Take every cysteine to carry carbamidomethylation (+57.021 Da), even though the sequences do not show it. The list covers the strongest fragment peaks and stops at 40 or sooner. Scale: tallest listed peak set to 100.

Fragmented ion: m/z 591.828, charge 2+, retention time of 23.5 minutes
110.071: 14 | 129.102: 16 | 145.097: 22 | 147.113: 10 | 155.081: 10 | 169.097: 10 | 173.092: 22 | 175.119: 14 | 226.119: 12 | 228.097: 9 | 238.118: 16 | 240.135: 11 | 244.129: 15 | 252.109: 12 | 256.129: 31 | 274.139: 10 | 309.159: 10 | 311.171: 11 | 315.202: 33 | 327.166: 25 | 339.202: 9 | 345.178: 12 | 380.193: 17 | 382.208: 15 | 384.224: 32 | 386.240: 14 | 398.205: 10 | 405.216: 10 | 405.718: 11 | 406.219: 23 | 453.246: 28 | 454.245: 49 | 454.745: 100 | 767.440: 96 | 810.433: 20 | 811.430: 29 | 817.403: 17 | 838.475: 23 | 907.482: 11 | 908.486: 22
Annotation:
mz,ion
147.113,y1 +K
315.202,y3 +PA
386.240,y4 +A
767.440,y9
384.224,y9++
838.475,y10 +A
173.092,b2 +AT
274.139,b3 +T
345.178,b4 +A
129.102,y1-H2O
155.081,b2-H2O
256.129,b3-H2O
327.166,b4-H2O
398.205,b5-H2O
145.097,a2
169.097,int. AP
226.119,int. TAA-H2O
240.135,int. AAP
244.129,int. TAA
311.171,int. AAPA
382.208,int. PAAAA
453.246,int. PAAAAA
Leading candidate: ATTAAPAAAAAPAK - 99%
Elemental formula: C51H87N15O17
Matched intensity: 54%
Backbone bonds with an ion: 7 of 13
Protein's organism: Homo sapiens
Residues the ladder does not order: A1-T2, P6-A10, P12-A13

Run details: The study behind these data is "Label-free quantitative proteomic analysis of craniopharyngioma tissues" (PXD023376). Sample from Homo sapiens. Sample conditions: material: tumor tissue; clinical group: adamantinomatous craniopharyngioma. The protease used was trypsin. Fragmentation: HCD; instrument: Q Exactive Plus.